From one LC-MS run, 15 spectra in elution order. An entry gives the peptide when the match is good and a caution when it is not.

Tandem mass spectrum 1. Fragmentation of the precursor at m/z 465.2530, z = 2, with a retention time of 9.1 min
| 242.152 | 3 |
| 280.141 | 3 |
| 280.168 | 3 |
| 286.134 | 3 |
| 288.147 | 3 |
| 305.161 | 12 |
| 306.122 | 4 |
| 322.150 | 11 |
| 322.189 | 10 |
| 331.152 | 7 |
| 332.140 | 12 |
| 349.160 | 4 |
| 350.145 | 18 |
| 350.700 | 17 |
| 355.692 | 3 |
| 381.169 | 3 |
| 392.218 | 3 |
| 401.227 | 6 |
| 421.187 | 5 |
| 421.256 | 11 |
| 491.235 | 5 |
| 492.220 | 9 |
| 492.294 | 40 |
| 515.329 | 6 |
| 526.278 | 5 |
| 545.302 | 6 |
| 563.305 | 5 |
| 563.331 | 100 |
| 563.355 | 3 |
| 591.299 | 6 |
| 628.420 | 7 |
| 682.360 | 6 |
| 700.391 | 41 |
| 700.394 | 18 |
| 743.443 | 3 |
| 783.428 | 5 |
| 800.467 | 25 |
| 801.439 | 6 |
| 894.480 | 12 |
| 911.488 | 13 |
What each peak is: 242.152 -> internal AAV; 280.141 -> internal HAA; 305.161 -> y2-NH3; 322.189 -> y2; 349.160 -> b3-H2O; 350.145 -> b3-NH3; 350.700 -> y6++; 392.218 -> y7-H2O++; 401.227 -> y7++; 421.187 -> b4-NH3; 421.256 -> y3; 491.235 -> b5-H2O; 492.220 -> b5-NH3; 492.294 -> y4; 563.331 -> y5; 700.391 -> y6; 783.428 -> y7-H2O; 801.439 -> y7
Assignment: QTHAAVFR, probability 99%

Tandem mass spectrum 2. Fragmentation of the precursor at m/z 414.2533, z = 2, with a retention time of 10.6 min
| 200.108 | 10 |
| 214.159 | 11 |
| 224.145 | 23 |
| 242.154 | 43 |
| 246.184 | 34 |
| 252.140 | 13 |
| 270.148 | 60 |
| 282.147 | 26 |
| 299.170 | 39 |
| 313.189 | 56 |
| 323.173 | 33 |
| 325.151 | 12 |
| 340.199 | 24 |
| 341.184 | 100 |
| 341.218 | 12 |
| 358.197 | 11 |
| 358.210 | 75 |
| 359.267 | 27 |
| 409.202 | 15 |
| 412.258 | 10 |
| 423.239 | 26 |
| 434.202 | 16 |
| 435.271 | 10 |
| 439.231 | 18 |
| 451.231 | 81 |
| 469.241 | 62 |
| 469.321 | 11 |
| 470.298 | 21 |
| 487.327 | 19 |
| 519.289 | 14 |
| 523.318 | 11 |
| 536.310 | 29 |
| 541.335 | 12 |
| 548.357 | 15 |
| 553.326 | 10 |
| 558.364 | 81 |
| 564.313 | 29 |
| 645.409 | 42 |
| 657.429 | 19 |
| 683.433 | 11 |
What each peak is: 242.154 -> a3; 246.184 -> y2; 252.140 -> b3-H2O; 270.148 -> b3; 313.189 -> a4; 323.173 -> b4-H2O; 341.184 -> b4; 341.218 -> internal QIV; 359.267 -> y3; 412.258 -> internal VAQI; 451.231 -> b5-H2O; 469.241 -> b5; 470.298 -> y4-NH3; 487.327 -> y4; 541.335 -> y5-NH3; 558.364 -> y5; 564.313 -> b6-H2O; 657.429 -> y6
Assignment: ST(-18.01)VAQIVK, probability 35%; else S(-18.01)TVAQIVK, probability 25%; else S(-18.01)TVAQLVK, probability 25%

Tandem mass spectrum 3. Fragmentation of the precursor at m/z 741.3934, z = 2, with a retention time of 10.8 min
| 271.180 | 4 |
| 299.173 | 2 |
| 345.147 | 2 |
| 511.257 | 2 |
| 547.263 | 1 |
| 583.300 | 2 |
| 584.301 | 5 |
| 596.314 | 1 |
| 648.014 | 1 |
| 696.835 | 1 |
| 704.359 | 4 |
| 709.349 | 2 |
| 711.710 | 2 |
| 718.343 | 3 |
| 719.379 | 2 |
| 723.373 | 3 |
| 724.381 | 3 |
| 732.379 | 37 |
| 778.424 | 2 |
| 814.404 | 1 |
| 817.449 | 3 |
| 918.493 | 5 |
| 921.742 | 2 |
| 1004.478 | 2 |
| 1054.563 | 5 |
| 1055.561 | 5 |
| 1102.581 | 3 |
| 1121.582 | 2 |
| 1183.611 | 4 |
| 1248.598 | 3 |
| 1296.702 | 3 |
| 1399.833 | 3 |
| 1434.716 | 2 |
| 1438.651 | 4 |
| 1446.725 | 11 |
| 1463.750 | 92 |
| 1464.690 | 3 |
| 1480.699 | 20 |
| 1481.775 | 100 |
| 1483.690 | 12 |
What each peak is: 271.180 -> a2; 299.173 -> b2; 511.257 -> b8++; 547.263 -> b4-NH3; 583.300 -> y10-H2O++; 704.359 -> y6; 732.379 -> prec-H2O++; 778.424 -> b6; 817.449 -> y7; 918.493 -> y8; 1004.478 -> b8-NH3; 1055.561 -> y9; 1102.581 -> b9-H2O; 1183.611 -> y10; 1296.702 -> y11; 1481.775 -> prec
Assignment: (+57.02)-QLQHTLNEVQSK, probability 65%; else something unlisted, probability 35%

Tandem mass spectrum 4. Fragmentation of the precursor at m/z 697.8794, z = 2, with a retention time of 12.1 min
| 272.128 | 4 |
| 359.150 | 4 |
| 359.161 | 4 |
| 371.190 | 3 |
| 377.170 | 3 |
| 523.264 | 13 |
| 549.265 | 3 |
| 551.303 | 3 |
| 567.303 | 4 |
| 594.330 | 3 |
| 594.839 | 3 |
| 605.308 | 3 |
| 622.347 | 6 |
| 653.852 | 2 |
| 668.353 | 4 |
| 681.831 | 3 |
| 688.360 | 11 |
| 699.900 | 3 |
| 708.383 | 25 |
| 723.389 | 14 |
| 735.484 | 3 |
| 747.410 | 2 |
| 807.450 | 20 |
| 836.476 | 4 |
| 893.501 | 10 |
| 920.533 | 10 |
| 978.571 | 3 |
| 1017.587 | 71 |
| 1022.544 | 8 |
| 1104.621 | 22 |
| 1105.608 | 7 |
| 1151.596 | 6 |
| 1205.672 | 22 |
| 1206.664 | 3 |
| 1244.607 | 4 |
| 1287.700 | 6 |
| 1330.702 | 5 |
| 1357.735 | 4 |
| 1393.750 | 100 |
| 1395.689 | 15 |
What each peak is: 371.190 -> b3; 551.303 -> y5; 605.308 -> y6-NH3; 622.347 -> y6; 688.360 -> prec-NH3++; 723.389 -> y7; 836.476 -> y8; 893.501 -> y9; 1022.544 -> y10
Assignment: LEQEGLTATTTTK selected as M+2, probability 85%; else something unlisted, probability 15%

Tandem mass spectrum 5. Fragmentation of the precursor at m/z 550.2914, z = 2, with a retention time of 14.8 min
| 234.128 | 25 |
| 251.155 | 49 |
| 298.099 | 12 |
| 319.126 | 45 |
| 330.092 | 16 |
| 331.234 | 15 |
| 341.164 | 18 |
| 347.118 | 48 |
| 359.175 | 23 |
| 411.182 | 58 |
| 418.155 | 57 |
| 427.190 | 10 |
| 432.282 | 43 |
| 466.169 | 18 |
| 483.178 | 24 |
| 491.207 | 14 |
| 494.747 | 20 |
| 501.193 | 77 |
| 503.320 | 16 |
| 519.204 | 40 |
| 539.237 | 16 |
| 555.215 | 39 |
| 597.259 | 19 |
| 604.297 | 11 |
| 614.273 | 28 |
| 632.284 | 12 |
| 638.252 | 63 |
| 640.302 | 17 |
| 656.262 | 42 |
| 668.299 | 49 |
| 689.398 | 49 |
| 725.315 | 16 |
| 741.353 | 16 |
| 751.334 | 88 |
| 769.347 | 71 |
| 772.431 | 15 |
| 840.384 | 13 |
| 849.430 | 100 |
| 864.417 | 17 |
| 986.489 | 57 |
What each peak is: 298.099 -> internal HC(+57.02); 319.126 -> internal C(+57.02)W-CO; 331.234 -> y3; 341.164 -> internal WAT-H2O; 347.118 -> internal C(+57.02)W; 359.175 -> internal WAT; 411.182 -> b3; 418.155 -> internal C(+57.02)WA; 432.282 -> y4; 503.320 -> y5; 519.204 -> internal C(+57.02)WAT; 555.215 -> internal HC(+57.02)WA; 597.259 -> b4; 640.302 -> a5; 668.299 -> b5; 689.398 -> y6; 741.353 -> a6; 751.334 -> b6-H2O; 769.347 -> b6; 849.430 -> y7; 864.417 -> b7-H2O; 986.489 -> y8
Assignment: LHC(+57.02)WATIAK, probability 99%

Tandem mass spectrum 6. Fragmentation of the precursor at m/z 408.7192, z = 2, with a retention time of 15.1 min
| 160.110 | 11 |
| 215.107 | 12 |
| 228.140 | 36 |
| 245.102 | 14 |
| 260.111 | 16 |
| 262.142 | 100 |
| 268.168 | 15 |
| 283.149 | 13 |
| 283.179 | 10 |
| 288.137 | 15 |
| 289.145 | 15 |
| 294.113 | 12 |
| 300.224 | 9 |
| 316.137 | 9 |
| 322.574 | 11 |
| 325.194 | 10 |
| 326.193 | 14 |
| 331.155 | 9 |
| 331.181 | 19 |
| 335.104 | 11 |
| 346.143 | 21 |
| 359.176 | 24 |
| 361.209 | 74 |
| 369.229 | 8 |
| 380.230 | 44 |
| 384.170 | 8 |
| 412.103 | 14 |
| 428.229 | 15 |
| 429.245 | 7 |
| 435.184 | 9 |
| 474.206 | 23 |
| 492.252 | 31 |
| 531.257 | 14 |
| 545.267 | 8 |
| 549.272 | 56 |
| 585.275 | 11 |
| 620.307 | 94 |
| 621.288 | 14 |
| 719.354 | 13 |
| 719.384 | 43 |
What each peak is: 262.142 -> y2; 268.168 -> b3; 288.137 -> internal GMV; 325.194 -> b4; 346.143 -> internal MVD; 359.176 -> internal VAGM; 361.209 -> y3; 492.252 -> y4; 531.257 -> y5-H2O; 549.272 -> y5; 620.307 -> y6; 719.384 -> y7
Assignment: PVAGMVDK, probability 99%

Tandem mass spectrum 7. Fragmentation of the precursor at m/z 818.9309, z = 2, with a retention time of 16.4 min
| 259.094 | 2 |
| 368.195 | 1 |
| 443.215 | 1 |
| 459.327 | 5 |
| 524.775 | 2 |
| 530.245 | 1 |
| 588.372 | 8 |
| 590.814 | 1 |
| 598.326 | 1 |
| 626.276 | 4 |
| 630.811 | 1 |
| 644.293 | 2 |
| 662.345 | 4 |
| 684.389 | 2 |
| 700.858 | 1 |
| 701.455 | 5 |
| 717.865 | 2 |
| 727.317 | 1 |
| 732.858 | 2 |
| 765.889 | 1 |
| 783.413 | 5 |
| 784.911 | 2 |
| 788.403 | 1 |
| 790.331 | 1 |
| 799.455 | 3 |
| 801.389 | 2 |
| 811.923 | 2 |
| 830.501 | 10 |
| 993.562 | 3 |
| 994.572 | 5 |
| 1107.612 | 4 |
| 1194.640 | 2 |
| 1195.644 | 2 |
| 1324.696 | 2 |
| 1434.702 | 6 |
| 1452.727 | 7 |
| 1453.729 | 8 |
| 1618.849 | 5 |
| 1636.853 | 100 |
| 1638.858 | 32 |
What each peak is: 443.215 -> b4; 459.327 -> y4; 530.245 -> b5; 588.372 -> y5; 626.276 -> b6-H2O; 644.293 -> b6; 662.345 -> y11++; 701.455 -> y6; 717.865 -> y12-H2O++; 783.413 -> y13++; 790.331 -> b7-NH3; 830.501 -> y7; 993.562 -> y8; 1107.612 -> y9; 1194.640 -> y10; 1195.644 -> y10 iso1; 1434.702 -> y12-H2O; 1452.727 -> y12; 1453.729 -> y12 iso1; 1636.853 -> prec
Assignment: ALEESNYELEGK(+14.02)IK, probability 75%; else ALEESNYELEGKIK(+14.02), probability 5%; else ALEESNYELE(+14.02)GKIK, probability 5%; else something unlisted, probability 15%
The doubt is over which residue is modified.
Source protein: Keratin, type I cytoskeletal 10 (KRT10, P13645) | Protein positions: 166-179

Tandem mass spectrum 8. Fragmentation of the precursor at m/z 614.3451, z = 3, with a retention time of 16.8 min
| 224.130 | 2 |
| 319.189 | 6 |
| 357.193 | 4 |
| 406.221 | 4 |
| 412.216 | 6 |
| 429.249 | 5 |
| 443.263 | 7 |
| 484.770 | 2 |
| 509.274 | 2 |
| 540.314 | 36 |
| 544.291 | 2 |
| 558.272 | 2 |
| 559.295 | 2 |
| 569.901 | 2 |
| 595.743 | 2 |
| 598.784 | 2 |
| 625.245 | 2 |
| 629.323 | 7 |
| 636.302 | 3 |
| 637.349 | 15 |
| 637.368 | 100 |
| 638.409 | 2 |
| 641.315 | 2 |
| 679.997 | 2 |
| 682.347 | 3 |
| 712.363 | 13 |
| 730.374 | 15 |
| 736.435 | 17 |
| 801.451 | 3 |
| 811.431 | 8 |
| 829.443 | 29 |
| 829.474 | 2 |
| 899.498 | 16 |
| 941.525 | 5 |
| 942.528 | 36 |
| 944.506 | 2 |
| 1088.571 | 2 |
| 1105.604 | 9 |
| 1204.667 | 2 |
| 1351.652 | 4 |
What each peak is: no assignments
Assignment: no reliable match

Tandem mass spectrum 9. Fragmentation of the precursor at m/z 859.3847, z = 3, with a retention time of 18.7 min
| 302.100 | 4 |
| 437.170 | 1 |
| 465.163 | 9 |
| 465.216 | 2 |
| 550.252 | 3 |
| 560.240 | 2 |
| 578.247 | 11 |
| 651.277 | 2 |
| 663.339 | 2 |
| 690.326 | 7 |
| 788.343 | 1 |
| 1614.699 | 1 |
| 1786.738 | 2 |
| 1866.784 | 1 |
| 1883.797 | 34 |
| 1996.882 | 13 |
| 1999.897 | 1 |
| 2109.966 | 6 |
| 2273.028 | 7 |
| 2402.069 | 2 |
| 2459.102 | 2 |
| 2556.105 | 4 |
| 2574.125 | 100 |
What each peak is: 302.100 -> b3; 437.170 -> a4; 465.163 -> b4; 465.216 -> y4; 550.252 -> a5; 560.240 -> b5-H2O; 578.247 -> b5; 651.277 -> y6; 788.343 -> y7; 1614.699 -> y13; 1786.738 -> y15; 1866.784 -> y16-NH3; 1883.797 -> y16; 1996.882 -> y17; 2109.966 -> y18; 2273.028 -> y19; 2402.069 -> y20; 2459.102 -> y21; 2574.125 -> prec
Assignment: DGEYIIPGDKYEQYDHADGTC(+57.02)K selected as M+2, probability 99%

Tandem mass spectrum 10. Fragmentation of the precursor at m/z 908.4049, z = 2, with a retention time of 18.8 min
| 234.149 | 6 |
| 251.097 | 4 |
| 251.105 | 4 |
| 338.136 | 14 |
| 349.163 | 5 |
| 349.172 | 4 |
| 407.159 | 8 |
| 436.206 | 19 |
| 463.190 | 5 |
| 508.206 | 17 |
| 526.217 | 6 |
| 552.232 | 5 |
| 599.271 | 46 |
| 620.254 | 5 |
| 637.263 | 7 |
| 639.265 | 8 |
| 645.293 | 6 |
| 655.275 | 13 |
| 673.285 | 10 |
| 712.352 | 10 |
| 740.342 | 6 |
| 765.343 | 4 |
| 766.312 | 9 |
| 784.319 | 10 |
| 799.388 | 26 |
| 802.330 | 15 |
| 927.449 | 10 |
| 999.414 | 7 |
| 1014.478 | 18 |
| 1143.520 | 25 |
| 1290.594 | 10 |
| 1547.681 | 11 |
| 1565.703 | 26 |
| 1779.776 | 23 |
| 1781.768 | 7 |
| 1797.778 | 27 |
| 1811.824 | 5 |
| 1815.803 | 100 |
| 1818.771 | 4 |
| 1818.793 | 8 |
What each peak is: no assignments
Assignment: none found

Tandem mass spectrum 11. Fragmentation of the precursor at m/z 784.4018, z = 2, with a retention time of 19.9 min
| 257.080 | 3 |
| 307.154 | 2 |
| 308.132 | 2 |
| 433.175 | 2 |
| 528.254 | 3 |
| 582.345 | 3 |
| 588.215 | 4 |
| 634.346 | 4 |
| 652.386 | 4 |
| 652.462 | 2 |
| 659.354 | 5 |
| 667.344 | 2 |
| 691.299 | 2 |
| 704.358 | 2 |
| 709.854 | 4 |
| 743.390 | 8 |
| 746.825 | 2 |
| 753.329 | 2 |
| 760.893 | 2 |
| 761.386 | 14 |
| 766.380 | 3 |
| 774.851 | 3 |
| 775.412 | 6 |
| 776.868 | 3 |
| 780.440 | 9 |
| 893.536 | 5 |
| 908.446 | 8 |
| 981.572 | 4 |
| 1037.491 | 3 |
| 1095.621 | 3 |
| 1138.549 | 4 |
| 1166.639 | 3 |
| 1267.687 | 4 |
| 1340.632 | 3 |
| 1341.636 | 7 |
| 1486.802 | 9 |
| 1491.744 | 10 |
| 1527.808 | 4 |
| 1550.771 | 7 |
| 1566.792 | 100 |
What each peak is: 659.354 -> b6; 704.358 -> y6; 761.386 -> y7; 908.446 -> y8; 1037.491 -> y9; 1138.549 -> y10; 1340.632 -> y12; 1341.636 -> y12 iso1; 1566.792 -> prec
Assignment: IITTTEFGNNDITK selected as M+1, probability 90%

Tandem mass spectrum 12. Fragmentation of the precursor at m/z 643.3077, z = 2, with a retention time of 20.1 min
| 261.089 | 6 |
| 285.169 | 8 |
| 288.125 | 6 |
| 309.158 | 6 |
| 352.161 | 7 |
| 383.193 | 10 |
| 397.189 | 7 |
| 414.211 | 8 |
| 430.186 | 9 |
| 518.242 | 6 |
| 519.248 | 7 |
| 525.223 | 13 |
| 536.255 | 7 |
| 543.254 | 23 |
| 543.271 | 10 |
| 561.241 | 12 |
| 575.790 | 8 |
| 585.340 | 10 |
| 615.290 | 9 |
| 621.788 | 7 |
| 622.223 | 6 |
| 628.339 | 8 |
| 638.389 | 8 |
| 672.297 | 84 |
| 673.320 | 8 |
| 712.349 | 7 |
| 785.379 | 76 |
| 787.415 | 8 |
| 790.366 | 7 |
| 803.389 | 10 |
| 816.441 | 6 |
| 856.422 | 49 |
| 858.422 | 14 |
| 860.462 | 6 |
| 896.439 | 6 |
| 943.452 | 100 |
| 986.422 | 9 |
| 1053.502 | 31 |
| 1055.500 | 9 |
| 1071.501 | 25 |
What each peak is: 285.169 -> y2-H2O; 397.189 -> y3-NH3; 414.211 -> y3; 430.186 -> b4; 536.255 -> y9++; 543.254 -> y4; 672.297 -> y5; 785.379 -> y6; 856.422 -> y7; 943.452 -> y8; 1053.502 -> y9-H2O; 1071.501 -> y9
Assignment: DVQSALEEE(-18.01)QR, probability 65%; else DVQSALEE(-18.01)EQR, probability 10%; else something unlisted, probability 25%
The doubt is over which residue is modified.

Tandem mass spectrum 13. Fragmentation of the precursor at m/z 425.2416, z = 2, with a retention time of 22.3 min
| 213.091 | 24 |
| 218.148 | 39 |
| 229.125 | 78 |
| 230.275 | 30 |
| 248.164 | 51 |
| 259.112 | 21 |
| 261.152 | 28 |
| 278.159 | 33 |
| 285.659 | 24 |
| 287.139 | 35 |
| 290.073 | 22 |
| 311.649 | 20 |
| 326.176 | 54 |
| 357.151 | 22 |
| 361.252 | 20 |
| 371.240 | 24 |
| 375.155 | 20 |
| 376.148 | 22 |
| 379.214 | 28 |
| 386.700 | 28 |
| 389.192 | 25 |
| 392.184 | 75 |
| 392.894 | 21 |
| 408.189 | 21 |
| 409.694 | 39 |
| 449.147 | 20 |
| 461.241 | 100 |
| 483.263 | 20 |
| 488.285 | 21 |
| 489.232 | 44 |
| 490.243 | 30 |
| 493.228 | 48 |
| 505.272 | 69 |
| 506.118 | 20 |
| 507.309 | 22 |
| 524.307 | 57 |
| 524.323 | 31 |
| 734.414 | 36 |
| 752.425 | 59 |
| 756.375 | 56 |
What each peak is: 213.091 -> b2; 248.164 -> y2; 326.176 -> b3; 361.252 -> y3; 392.184 -> internal DIY; 461.241 -> a4; 489.232 -> b4; 505.272 -> internal DIYI; 524.307 -> y4; 734.414 -> y6-H2O; 752.425 -> y6
Assignment: PDIYITK, probability 95%

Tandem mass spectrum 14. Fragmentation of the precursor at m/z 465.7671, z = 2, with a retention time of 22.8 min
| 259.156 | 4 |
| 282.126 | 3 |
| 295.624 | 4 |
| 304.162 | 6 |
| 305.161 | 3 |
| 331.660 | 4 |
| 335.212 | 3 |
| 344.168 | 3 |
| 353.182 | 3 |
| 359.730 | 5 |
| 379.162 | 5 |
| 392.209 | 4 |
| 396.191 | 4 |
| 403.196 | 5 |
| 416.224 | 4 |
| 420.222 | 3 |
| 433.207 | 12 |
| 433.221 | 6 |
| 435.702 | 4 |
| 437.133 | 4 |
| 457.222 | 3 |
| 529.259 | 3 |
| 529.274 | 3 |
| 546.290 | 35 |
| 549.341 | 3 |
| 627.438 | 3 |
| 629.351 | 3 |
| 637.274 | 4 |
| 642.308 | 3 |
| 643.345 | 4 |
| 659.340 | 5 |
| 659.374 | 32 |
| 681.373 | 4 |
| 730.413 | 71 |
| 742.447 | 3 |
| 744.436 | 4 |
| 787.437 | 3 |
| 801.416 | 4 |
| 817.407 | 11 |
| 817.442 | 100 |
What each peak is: 304.162 -> y2; 433.207 -> y3; 529.259 -> y4-NH3; 546.290 -> y4; 659.374 -> y5; 730.413 -> y6; 817.442 -> y7
Assignment: ISAILEER, probability 99%

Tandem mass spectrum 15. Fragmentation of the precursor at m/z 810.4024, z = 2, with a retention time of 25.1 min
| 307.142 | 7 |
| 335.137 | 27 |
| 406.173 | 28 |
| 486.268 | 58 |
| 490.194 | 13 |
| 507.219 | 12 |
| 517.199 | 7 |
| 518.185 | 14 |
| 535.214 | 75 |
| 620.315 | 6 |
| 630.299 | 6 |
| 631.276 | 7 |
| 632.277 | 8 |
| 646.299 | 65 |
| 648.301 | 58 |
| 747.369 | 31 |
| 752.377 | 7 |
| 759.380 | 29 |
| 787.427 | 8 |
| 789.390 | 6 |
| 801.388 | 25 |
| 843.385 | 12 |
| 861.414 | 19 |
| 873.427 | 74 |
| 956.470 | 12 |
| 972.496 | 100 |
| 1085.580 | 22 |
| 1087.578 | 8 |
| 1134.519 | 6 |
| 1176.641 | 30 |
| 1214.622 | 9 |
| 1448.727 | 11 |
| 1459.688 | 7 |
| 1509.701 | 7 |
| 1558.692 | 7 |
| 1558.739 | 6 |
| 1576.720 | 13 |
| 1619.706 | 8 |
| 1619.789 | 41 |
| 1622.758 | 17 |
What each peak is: 307.142 -> a3; 335.137 -> b3; 406.173 -> b4; 486.268 -> y4; 507.219 -> a5; 535.214 -> b5; 646.299 -> y5; 648.301 -> b6; 747.369 -> b7; 759.380 -> y6; 801.388 -> prec-H2O++; 861.414 -> b8; 873.427 -> y7; 972.496 -> y8; 1085.580 -> y9; 1134.519 -> b10; 1214.622 -> y10; 1448.727 -> y12; 1619.789 -> prec
Assignment: (+57.02)-GGYAEIVNLC(+57.02)PDVR, probability 60%; else something unlisted, probability 40%

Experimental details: For digestion, trypsin was used. Spectrometer: timsTOF Pro.